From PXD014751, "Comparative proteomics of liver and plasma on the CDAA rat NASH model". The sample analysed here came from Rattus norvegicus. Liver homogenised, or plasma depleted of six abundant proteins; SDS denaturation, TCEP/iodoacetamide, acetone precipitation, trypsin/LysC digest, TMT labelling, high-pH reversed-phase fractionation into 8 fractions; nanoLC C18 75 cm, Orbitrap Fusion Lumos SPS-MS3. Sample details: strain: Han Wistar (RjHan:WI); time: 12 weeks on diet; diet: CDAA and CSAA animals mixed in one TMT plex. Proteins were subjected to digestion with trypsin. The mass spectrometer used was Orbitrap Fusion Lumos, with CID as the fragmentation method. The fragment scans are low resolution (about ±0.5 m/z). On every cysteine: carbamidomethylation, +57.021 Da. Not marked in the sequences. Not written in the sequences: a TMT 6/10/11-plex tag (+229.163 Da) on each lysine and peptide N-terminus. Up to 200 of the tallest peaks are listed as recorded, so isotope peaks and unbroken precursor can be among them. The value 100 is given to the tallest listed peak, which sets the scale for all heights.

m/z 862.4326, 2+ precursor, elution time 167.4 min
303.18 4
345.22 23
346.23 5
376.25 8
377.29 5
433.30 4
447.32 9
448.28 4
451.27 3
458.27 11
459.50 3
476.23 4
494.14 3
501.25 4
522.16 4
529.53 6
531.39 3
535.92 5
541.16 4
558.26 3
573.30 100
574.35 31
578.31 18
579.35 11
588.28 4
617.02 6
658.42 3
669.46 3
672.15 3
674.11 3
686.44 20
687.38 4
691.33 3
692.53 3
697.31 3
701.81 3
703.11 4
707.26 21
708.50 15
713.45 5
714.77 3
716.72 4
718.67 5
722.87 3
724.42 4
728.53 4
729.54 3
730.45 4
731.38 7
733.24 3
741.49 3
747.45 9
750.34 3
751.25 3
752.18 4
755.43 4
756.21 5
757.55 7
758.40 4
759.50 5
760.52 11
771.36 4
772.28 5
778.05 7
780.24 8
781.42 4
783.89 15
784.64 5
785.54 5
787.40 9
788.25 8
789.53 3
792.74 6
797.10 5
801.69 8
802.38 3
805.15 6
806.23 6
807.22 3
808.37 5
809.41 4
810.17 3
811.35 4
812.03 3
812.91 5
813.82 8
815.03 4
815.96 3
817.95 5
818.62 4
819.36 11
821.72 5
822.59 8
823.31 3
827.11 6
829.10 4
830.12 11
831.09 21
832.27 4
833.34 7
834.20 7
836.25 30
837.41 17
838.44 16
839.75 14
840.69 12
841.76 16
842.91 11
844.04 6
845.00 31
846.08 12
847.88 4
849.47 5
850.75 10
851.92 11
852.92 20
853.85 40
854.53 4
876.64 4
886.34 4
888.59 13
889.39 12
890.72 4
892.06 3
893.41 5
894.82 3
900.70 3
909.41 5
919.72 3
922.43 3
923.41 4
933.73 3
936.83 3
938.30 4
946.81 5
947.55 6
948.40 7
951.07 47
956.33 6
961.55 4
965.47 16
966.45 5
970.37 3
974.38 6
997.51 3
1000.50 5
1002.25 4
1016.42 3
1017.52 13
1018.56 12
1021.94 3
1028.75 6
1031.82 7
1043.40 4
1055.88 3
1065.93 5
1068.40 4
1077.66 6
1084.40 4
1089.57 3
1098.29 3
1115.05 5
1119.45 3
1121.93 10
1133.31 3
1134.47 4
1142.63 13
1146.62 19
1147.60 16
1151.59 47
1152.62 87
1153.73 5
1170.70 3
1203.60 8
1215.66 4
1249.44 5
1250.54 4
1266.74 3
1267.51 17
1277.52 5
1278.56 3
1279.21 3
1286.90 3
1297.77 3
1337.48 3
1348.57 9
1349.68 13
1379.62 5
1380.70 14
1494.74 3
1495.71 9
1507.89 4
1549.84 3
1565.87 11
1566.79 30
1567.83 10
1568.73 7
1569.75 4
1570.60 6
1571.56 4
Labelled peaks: 376.25 -> y1 +K, 447.32 -> y2 +A, 578.31 -> y3 +M, 707.26 -> y4 +E, 836.25 -> y5 +E, 965.47 -> y6 +E, 1151.59 -> y7 +W, 1379.62 -> y9 +LD, 345.22 -> b1 +D, 458.27 -> b2 +L, 573.30 -> b3 +D, 1017.52 -> b6 +WEE, 1146.62 -> b7 +E, 1277.52 -> b8 +M, 1348.57 -> b9 +A, 819.36 -> y5-NH3, 731.38 -> a4, 853.85 -> prec-H2O++, 448.28 -> y2 isotope, 574.35 -> b3 isotope, 837.41 -> y5 isotope, 966.45 -> y6 isotope, 1147.60 -> b7 isotope, 1278.56 -> b8 isotope
Proposed peptide: DLDWEEEMAK (99%)
PTMs: only the fixed ones
Precursor error: -2.0 ppm
Explained intensity: 28%
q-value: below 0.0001
Precursor neutral mass: 1722.851 Da